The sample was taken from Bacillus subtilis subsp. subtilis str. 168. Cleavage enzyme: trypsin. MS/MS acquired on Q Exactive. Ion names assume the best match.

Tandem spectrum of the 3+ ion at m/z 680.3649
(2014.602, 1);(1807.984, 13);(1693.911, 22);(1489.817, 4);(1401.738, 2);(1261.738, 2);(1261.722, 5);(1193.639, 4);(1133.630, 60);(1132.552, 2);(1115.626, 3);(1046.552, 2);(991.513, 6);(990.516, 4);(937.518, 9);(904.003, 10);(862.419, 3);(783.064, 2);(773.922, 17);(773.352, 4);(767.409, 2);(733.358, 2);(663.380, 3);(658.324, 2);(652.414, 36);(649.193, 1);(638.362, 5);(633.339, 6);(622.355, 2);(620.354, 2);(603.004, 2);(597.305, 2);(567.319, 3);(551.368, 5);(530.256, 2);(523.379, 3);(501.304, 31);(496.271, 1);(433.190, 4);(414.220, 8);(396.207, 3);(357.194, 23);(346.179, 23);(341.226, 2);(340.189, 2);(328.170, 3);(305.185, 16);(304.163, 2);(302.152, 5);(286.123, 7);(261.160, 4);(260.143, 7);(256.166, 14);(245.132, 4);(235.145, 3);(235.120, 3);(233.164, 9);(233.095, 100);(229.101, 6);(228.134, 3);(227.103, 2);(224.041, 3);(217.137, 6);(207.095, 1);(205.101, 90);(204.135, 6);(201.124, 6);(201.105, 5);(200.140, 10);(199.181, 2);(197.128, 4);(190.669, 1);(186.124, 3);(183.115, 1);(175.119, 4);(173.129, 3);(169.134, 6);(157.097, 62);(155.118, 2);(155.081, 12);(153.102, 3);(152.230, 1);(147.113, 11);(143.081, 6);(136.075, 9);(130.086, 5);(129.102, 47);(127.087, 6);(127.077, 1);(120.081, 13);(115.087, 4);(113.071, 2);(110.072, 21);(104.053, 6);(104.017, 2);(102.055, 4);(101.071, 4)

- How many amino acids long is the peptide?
  Number of residues: 19.

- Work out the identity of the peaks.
  147.113: y1 | 204.135: y2 | 305.185: y3 | 501.304: y5 | 638.362: y6 | 767.409: y7 | 937.518: y9 | 1133.630: y11 | 567.319: y11^2 | 1261.722: y12 | 1489.817: y14 | 773.922: y15^2 | 1693.911: y16 | 904.003: y17^2 | 603.004: y17^3 | 233.095: b2 | 346.179: b3 | 1401.738: b13 | 129.102: y1-H2O | 130.086: y1-NH3 | 186.124: y2-H2O | 620.354: y6-H2O | 1115.626: y11-H2O | 622.355: y12-H2O^2 | 328.170: b3-H2O | 205.101: a2 | 127.087: int(GP-CO) | 155.081: int(GP) | 157.097: int(VG) | 169.134: int(PV-CO) | 173.129: int(VT-CO) | 183.115: int(VT-H2O) | 197.128: int(PV) | 201.105: int(PM-CO) | 201.124: int(VT) | 217.137: int(ML-CO) | 229.101: int(PM) | 233.164: int(LF-CO) | 235.120: int(HP) | 245.132: int(ML) | 260.143: int(MK) | 261.160: int(LF) | 286.123: int(GPM) | 302.152: int(FGP) | 357.194: int(PMK) | 414.220: int(GPMK) | 433.190: int(FGPM) | 633.339: int(PVGLEH) | 102.055: immonium E | 104.053: immonium M | 110.072: immonium H | 120.081: immonium F

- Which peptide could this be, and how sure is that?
  1. TMLFGPMKPVGLEHPVTGK, probability 99%